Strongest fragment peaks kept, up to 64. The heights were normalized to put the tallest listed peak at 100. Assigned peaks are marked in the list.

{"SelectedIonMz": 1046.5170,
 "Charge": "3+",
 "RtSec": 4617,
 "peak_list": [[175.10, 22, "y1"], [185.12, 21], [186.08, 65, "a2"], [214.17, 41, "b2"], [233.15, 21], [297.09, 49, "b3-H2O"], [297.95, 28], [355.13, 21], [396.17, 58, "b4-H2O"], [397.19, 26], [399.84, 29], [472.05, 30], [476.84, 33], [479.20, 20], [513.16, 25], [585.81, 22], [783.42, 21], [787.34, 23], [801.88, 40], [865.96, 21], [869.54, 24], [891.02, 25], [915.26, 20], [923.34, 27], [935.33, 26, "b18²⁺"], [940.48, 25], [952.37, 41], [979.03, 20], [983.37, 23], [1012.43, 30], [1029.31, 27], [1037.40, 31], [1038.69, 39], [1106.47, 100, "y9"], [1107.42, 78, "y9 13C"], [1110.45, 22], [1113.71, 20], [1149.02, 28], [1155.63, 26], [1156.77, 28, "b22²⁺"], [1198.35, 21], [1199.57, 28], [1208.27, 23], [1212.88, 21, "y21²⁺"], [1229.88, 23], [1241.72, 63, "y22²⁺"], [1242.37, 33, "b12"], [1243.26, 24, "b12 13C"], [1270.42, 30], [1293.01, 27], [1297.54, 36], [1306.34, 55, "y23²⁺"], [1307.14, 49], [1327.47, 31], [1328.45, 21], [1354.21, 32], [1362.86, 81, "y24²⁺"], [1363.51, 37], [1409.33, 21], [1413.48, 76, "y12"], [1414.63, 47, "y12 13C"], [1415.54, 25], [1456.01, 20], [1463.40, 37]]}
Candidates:
1) NVTVIEGESVTLECHISGYPSPTVTWYR - high, 90%
PTMs: none
Chemical formula: C140H213N35O45S
Cleavages seen: 11 of 27
Observed mass: 3136.529 Da

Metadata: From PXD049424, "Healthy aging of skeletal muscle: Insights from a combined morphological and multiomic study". Material from Homo sapiens was analysed. Conditions of this sample: material: skeletal muscle biopsy; clinical group: healthy (no neuromuscular disorder); extract: whole tissue protein lysate, tryptic digest. The digestion used trypsin. Precursors were fragmented using HCD; instrument: Orbitrap Fusion Lumos. Fragment m/z values are accurate only to about 0.5.